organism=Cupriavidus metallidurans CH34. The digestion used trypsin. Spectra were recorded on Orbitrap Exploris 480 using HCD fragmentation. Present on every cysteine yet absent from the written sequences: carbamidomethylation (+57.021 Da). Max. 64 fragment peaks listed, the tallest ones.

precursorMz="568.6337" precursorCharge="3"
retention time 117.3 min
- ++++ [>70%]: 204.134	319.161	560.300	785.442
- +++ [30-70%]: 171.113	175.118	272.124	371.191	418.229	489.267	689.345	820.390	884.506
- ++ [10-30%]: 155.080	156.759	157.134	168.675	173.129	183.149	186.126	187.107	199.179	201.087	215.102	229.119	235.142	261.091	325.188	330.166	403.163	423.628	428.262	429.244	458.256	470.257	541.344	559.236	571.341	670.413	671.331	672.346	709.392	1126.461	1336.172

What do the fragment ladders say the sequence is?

For the precursor at m/z 568.6337 in charge state 3+, the neutral mass is 1702.879 Da.

We read the y series from the C-terminus, starting from water plus a proton (19.018):
y2 204.134: +185.116 = possibly G + K
y3 319.161: +115.027 = D
y4 418.229: +99.068 = V
y5 489.267: +71.038 = A
y6 560.300: +71.033 = A
y7 689.345: +129.045 = E
y8 820.390: +131.045 = M
Interval from the last y ion to the full peptide (MH+): 883.50 = an open gap

With a proton (1.007) as the starting point, the b ladder from the N-terminus reads:
b? 458.256: +457.249 = an open gap
b? 571.341: +113.085 = L/I
b? 670.413: +99.072 = V
b? 785.442: +115.029 = D
b? 884.506: +99.064 = V

Combined: (457.249 Da)LVDVMEAAVD(185.116 Da). These steps give only the mass of each gap. Any L could be I.

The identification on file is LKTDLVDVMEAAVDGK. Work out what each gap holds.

LKTD accounts for the 457.249 gap (calc. 457.254).
GK accounts for the 185.116 gap (calc. 185.116).
Peptide mass: 1702.881 Da (calculated).

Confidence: 99%
Peak identities: int AV (171.11); y2-NH3+ (187.11); int EA (201.09); y2+ (204.13); int VD (215.10); int DL (229.12); int ME (261.09); int EAA (272.12); y3+ (319.16); int TDL (330.17); int EAAV (371.19); int MEAA (403.16); y4+ (418.23); b4+ (458.26); y5+ (489.27); y6+ (560.30); b5+ (571.34); b6+ (670.41); y7-H2O+ (671.33); y7+ (689.35); b7+ (785.44); y8+ (820.39); b8+ (884.51)